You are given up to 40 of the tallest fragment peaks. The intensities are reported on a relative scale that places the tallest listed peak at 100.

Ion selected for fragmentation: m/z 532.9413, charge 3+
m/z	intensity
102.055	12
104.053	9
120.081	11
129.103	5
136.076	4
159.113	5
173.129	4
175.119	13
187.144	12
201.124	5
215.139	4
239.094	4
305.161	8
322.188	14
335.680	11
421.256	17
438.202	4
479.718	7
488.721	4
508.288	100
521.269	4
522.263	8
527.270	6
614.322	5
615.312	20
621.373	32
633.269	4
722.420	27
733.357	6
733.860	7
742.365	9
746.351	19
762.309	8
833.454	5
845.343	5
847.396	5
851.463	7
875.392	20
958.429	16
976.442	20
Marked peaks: 102.055: Imm-E | 104.053: Imm-M | 120.081: Imm-F | 173.129: a2 | 175.119: y1 | 187.144: internal TL-CO | 201.124: b2 | 215.139: internal TL | 305.161: y2-NH3 | 322.188: y2 | 421.256: y3 | 438.202: b7(2+) | 479.718: b8-H2O(2+) | 488.721: b8(2+) | 508.288: y4 | 527.270: precursor-NH3(3+) | 615.312: b5 | 621.373: y5 | 722.420: y6 | 733.357: y12-H2O(2+) | 733.860: y12-H2O(2+) 13C | 742.365: y12(2+) | 746.351: b6 | 833.454: y7-H2O | 847.396: a7 | 851.463: y7 | 875.392: b7 | 958.429: b8-H2O | 976.442: b8
Leading candidate: ISREEMETLSVFR
Est. probability: 0.99
Molecular formula: C68H113N19O23S | Theoretical neutral mass: 1595.7977 Da | Error: +2.7 ppm | Backbone bonds with an ion: 10 of 12 | Source protein: RNA-binding region-containing protein 3 (RNPC3, Q96LT9) | Position in protein: 399-411 | Precursor neutral mass: 1595.802 Da

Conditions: Source organism: Homo sapiens. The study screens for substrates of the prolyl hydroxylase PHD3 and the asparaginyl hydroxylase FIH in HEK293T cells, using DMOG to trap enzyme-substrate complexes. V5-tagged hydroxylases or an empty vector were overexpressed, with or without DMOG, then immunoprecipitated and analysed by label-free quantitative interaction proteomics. Conditions of this sample: strain: HEK293T; medium: DMEM with 10% fetal calf serum and 2 mM glutamine; method: Q Exactive, HCD, label-free. The protein sample was treated with trypsin for digestion. Acquired with HCD fragmentation.